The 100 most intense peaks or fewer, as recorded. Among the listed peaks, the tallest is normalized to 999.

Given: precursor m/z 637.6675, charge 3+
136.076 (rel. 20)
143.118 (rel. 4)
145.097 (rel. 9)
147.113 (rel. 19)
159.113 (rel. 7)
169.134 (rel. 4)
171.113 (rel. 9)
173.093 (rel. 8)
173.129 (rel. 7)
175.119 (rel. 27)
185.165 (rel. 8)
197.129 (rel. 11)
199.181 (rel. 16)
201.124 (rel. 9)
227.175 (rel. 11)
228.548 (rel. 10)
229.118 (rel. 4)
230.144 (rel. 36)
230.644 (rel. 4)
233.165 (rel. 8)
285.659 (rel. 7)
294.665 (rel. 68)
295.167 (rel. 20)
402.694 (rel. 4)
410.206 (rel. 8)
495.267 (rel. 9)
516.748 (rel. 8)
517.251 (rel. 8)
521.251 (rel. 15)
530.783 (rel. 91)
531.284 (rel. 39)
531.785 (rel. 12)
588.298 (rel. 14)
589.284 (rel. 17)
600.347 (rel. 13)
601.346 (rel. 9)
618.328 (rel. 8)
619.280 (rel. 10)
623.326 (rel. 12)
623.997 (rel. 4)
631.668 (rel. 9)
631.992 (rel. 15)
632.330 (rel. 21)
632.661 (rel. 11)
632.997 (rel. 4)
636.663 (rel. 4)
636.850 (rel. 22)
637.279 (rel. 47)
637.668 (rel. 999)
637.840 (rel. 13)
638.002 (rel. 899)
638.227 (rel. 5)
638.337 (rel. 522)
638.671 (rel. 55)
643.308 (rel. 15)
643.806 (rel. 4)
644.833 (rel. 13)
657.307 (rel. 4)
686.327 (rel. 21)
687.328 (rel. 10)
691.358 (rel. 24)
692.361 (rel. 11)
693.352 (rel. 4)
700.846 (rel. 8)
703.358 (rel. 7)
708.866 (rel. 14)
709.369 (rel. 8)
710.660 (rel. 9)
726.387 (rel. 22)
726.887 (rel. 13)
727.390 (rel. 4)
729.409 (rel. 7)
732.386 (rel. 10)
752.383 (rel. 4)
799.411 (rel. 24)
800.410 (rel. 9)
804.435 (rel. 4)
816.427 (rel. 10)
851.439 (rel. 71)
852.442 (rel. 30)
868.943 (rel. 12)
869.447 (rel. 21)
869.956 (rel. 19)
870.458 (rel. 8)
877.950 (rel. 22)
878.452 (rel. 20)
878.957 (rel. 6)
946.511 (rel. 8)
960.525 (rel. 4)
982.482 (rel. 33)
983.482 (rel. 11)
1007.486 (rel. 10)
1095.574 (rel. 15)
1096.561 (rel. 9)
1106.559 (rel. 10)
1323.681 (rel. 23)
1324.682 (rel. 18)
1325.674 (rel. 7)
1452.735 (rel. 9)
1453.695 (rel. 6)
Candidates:
- [-17.0265]-QLNRQLDMILDEQRR (confidence 0.99)
PTMs: cyclisation to pyroglutamate on the N-terminus
Chemical formula: C79H135N27O26S
Theoretical neutral mass: 1909.9792 Da
Mass error: +0.8 ppm
Explained intensity: 86%
Cleavages seen: 10 of 14
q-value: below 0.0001
Protein match: Protein ERGIC-53 (Lman1, Q9D0F3)
Protein's organism: Mus musculus
Neutral mass: 1909.981 Da
Annotation:
175.119 → y1 +R
230.144 → y3++ +QR
294.665 → y4++ +E
703.358 → y5 +D
816.427 → y6 +L
530.783 → y8++ +MI
588.298 → y9++ +D
644.833 → y10++ +L
708.866 → y11++ +Q
495.267 → b4
623.326 → b5 +Q
851.439 → b7 +LD
982.482 → b8 +M
1095.574 → b9 +I
1323.681 → b11 +LD
1452.735 → b12 +E
868.943 → b14++ +QR
285.659 → y4-H2O++
686.327 → y5-NH3
799.411 → y6-NH3
197.129 → a2
631.668 → parent-H2O+++
631.992 → parent-NH3+++
637.668 → parent+++
199.181 → int(IL-CO)
201.124 → int(LD-CO)
227.175 → int(IL)
229.118 → int(LD)
230.644 → y3++ M+1
295.167 → y4++ M+1
531.284 → y8++ M+1
531.785 → y8++ M+2
632.330 → parent-NH3+++ M+1
632.661 → parent-NH3+++ M+2
632.997 → parent-NH3+++ M+3
638.002 → parent+++ M+1
638.337 → parent+++ M+2
638.671 → parent+++ M+3
687.328 → y5-NH3 M+1
709.369 → y11++ M+1
800.410 → y6-NH3 M+1
852.442 → b7 M+1
869.447 → b14++ M+1
869.956 → b14++ M+2
870.458 → b14++ M+3
983.482 → b8 M+1
1324.682 → b11 M+1
1325.674 → b11 M+2

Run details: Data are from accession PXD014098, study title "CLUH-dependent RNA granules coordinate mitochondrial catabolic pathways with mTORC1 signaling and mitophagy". The sample was prepared from Mus musculus. Protease: trypsin. Recorded with HCD fragmentation (instrument: Q Exactive).